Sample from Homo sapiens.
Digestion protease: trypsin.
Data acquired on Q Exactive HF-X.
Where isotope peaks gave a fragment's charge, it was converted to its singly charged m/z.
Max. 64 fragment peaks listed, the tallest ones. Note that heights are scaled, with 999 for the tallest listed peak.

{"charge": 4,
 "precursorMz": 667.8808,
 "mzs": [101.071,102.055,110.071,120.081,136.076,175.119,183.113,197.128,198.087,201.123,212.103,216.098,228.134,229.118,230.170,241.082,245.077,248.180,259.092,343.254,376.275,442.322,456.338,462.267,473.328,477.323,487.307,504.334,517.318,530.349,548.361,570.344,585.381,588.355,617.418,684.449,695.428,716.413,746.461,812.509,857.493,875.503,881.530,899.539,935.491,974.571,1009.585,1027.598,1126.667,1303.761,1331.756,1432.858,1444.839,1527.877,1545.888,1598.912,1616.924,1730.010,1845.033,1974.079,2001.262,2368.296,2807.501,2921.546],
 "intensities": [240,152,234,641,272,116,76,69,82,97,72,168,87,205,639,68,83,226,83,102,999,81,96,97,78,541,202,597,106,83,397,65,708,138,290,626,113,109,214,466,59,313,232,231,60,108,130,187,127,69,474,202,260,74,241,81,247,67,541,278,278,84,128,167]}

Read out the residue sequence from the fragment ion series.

The precursor, m/z 667.8808 with charge state 4+, has neutral mass 2667.494 Da.

y ions read from the C-terminal end; the starting point is water plus a proton (19.018):
y1 376.275: +357.257 = K(+229.16)
y2 477.323: +101.048 = T
y3 548.361: +71.038 = A
y4 695.428: +147.067 = F
Spacing between the final y ion and MH+: 1973.07 = an unread stretch

b series, read from the N-terminus, starting from a proton (1.007):
b ion 517.318: +516.311 = a gap that may be M + R, after taking off the terminal +229.16 (this step gives no order)
b ion 588.355: +71.037 = A
b ion 716.413: +128.058 = Q
b ion 1331.756: +615.343 = an unread stretch
b ion 1444.839: +113.083 = L/I
b ion 1545.888: +101.049 = T
b ion 1616.924: +71.036 = A
b ion 1730.010: +113.086 = L/I
b ion 1845.033: +115.023 = D
b ion 1974.079: +129.046 = E

These singly charged ions give only part of the sequence: [gap 516.311]AQ[gap 615.343]LTALDEFATK(+229.16). Each L may be isoleucine.

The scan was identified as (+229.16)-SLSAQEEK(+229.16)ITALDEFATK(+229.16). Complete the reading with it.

516.311 = (+229.16)-SLS (calculated 516.311)
615.343 = EEK(+229.16) (calculated 615.343)
Peptide mass: 2667.494 Da (calculated).

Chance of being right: 99%
Peak labels: [(376.275, "y1"), (477.323, "y2"), (548.361, "y3"), (695.428, "y4"), (517.318, "b3"), (588.355, "b4"), (716.413, "b5"), (1331.756, "b8"), (1444.839, "b9"), (1545.888, "b10"), (1616.924, "b11"), (1730.010, "b12"), (1845.033, "b13"), (1974.079, "b14"), (530.349, "y3-18"), (570.344, "b4-18"), (1527.877, "b10-18"), (1598.912, "b11-18"), (1303.761, "a8"), (101.071, "imm(Q)"), (102.055, "imm(E)"), (120.081, "imm(F)"), (230.170, "tag ion")]